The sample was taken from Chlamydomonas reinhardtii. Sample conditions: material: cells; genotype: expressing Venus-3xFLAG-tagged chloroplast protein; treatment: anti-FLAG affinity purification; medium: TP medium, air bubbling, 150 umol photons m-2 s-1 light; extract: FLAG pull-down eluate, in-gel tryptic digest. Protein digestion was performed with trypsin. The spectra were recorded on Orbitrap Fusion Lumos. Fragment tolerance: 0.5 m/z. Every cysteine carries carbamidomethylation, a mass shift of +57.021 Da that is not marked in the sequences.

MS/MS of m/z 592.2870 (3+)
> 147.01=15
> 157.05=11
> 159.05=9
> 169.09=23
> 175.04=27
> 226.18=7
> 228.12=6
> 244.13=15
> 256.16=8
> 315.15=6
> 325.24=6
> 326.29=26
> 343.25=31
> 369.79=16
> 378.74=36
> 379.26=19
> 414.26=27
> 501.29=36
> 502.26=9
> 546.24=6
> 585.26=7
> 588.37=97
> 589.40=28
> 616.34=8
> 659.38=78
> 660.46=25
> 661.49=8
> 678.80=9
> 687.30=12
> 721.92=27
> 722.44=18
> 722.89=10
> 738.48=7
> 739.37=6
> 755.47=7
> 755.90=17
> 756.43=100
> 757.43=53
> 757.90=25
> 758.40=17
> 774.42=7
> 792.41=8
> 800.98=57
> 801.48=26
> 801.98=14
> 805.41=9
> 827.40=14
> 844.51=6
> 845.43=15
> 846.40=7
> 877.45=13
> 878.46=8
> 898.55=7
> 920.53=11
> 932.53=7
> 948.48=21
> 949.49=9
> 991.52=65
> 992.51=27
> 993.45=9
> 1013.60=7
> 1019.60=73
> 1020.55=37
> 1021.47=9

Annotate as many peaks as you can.
- y3 +PAR, 343.25
- y4 +A, 414.26
- y5 +S, 501.29
- y6 +S, 588.37
- y7 +A, 659.38
- y8 +P, 756.43
- y8^2, 378.74
- y9 +A, 827.40
- y10 +A, 898.55
- y11 +D, 1013.60
- y13^2 +WR, 678.80
- y14^2 +S, 721.92
- y17^2 +SSA, 844.51
- b8, 877.45
- b9 +A, 948.48
- b10 +A, 1019.60
- y2-H2O, 228.12
- y3-H2O, 325.24
- y8-H2O, 738.48
- b3-H2O, 244.13
- b4-H2O, 315.15
- a2, 147.01
- b2-H2O or y1-H2O, 157.05
- b2 or y1, 175.04
- y16^2 or b17^2, 800.98
- imm W, 159.05
- y5 13C, 502.26
- y6 13C, 589.40
- y7 13C, 660.46
- b8 13C, 878.46
- b9 13C, 949.49
- b10 13C, 1020.55

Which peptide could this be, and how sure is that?
SSSASWRDAAPASSAPAR (99%)